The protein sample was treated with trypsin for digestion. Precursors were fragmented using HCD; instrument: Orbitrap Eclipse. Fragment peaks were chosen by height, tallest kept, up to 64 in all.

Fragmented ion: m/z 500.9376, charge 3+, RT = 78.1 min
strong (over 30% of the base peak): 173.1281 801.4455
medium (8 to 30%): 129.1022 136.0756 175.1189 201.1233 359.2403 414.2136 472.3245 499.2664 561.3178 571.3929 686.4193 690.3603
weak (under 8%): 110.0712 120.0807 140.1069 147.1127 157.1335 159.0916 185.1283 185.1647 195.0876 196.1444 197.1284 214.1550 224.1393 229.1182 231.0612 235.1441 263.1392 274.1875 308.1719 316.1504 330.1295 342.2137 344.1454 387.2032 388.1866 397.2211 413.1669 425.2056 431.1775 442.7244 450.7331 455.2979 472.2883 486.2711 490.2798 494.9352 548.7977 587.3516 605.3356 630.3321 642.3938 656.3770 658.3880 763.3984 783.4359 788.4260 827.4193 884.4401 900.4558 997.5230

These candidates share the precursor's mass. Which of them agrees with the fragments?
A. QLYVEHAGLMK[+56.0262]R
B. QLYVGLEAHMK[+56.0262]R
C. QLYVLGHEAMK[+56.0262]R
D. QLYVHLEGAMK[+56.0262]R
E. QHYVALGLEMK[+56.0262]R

QLYVLGHEAMK[+56.0262]R, option C.

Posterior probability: 90%
Marked peaks: imm(Y) at 136.08, y5 at 690.36, y8 2+ at 499.27, y1 at 175.12, y2 at 359.24, y4 at 561.32, y6 2+ at 414.21, parent-H2O 3+ at 494.94, y7 2+ at 442.72, y9 2+ at 548.80, imm(H) at 110.07, y7 at 884.44, y10 2+ at 630.33, y2-NH3 at 342.21, a2 at 214.16, y8 at 997.52, b6-H2O at 656.38, b2-H2O at 224.14, b3-H2O at 387.20, y3 at 490.28, b7-H2O 2+ at 397.22, b3-NH3 at 388.19, y6 at 827.42, b4-H2O at 486.27, int(LGH) at 308.17